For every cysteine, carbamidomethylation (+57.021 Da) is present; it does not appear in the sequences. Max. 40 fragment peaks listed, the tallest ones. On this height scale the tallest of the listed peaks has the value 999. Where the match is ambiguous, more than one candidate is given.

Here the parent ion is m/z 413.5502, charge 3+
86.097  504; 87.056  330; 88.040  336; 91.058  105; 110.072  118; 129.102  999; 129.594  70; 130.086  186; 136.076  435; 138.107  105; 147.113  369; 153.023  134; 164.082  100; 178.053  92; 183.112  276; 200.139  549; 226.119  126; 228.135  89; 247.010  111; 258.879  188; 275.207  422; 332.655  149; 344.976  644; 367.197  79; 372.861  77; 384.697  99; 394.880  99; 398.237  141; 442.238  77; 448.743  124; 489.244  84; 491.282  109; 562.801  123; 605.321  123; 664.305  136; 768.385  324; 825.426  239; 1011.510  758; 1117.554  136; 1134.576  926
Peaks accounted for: 86.097 [immonium L/I], 87.056 [a1], 88.040 [immonium D], 129.102 [y1-H2O], 129.594 [y2-NH3++], 130.086 [y1-NH3], 136.076 [immonium Y], 138.107 [y2++], 147.113 [y1], 200.139 [a2], 228.135 [b2], 275.207 [y2], 384.697 [y6++], 448.743 [y7++], 491.282 [y4], 562.801 [y9++], 605.321 [y5], 768.385 [y6], 1011.510 [y8]
First choice: NLDKYNTDKK
Certainty: very high, 99%
Mods: none | Theoretical neutral mass: 1237.6303 Da | Error: -1.2 ppm | Bonds covered: 8 of 9 | Order not fixed by the main ion series: T7-D8

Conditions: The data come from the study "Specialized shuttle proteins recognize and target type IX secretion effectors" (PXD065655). Species of origin: Flavobacterium johnsoniae. Experimental condition: strain: CJ1827 (streptomycin-resistant derivative of ATCC 17061); material: cell lysate; medium: Casitone Yeast Extract (CYE); extract: anti-GFP co-immunoprecipitation after DSSO cross-linking. Proteolysis: trypsin. The data come from Q Exactive Plus. The peak lists were processed by MaxQuant, which moves fragments of known charge to their 1+ m/z.